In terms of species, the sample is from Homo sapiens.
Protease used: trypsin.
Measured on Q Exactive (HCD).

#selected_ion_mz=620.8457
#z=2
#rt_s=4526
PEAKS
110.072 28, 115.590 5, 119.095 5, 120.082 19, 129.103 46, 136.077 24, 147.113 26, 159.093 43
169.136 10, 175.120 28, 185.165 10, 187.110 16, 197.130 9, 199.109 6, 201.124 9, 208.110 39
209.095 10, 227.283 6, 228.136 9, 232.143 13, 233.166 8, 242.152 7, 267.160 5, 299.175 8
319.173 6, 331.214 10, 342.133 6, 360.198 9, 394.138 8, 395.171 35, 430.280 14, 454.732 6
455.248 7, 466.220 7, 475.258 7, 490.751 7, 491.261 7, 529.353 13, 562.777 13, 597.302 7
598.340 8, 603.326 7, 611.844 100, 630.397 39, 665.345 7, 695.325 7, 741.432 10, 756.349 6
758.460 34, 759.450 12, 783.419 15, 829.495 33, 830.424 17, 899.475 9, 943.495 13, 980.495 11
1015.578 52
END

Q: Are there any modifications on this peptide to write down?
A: Modifications to report: none.

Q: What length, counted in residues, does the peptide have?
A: Residues: 11.

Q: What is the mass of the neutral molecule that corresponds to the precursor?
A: A neutral mass of 1239.677 Da follows from (m/z − 1.00728) × 2.

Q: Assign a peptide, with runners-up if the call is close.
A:
  QPWAQTVVVGR, 0.99

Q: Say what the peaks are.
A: 159.09: Imm-W, 175.12: y1+, 201.12: TV internal, 208.11: b2-H2O+, 209.10: b2-NH3+, 232.14: y2+, 331.21: y3+, 395.17: b3-NH3+, 430.28: y4+, 466.22: b4-NH3+, 529.35: y5+, 611.84: prec-H2O++, 630.40: y6+, 695.33: b6-NH3+, 741.43: y7-NH3+, 758.46: y7+, 829.50: y8+, 1015.58: y9+

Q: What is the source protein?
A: Acetyl-CoA carboxylase 1 (ACACA, Q13085), residues 1965 to 1975.

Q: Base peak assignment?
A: The peak at m/z 611.844 comes from prec-H2O++, that is, the whole peptide after loss of water.

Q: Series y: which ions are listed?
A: y1, y2, y3, y4, y5, y6, y7, y8 and y9.